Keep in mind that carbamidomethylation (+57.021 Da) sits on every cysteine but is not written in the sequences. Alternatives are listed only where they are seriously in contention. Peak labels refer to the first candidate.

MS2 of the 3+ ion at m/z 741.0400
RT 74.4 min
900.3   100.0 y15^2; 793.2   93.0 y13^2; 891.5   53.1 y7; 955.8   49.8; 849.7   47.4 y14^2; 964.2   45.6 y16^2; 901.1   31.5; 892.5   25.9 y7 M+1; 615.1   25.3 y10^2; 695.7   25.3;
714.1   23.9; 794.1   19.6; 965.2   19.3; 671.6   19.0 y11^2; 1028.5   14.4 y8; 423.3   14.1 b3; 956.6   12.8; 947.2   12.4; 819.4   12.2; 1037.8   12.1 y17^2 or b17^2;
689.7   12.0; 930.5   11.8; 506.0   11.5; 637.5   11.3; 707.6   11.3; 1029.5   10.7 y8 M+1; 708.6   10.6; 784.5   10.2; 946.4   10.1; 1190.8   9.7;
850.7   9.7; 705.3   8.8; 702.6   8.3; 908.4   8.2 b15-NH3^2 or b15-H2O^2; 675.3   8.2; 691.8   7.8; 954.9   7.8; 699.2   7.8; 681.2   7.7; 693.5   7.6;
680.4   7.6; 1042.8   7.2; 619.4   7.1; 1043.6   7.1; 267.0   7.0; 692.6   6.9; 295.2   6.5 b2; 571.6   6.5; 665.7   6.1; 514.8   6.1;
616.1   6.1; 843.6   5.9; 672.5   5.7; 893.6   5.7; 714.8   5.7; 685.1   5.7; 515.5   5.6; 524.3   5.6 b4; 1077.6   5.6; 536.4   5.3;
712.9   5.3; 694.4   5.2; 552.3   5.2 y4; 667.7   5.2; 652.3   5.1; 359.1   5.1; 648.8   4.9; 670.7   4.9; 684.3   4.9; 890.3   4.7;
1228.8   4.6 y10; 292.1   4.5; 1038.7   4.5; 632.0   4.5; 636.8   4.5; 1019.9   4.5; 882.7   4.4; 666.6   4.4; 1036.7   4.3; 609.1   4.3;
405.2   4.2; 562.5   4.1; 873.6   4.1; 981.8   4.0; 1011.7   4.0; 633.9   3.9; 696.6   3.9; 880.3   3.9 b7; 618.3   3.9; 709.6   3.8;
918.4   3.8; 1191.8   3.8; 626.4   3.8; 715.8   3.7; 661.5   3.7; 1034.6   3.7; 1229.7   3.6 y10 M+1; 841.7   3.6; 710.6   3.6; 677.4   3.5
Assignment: M[Oxidation]FQTINEISIHPELYNQK - high, 99%
Elemental formula: C99H153N25O31S
Explained intensity: 44%
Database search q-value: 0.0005
Protein match: Asparagine--tRNA ligase (asnS, Q600N9)
Position in protein: 1-18
Species: Mesomycoplasma hyopneumoniae

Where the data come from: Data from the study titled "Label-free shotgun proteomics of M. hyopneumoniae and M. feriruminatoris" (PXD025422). Species listed for the study: Mesomycoplasma hyopneumoniae 232 and Mycoplasma feriruminatoris. The sample: strain: 232; material: cells; medium: Hayflick medium without glucose with 0.5% sodium pyruvate; time: 48 h growth. The digestion used trypsin. Run on LTQ Orbitrap Velos, fragmented with CID. The fragment scans are low resolution (about ±0.5 m/z).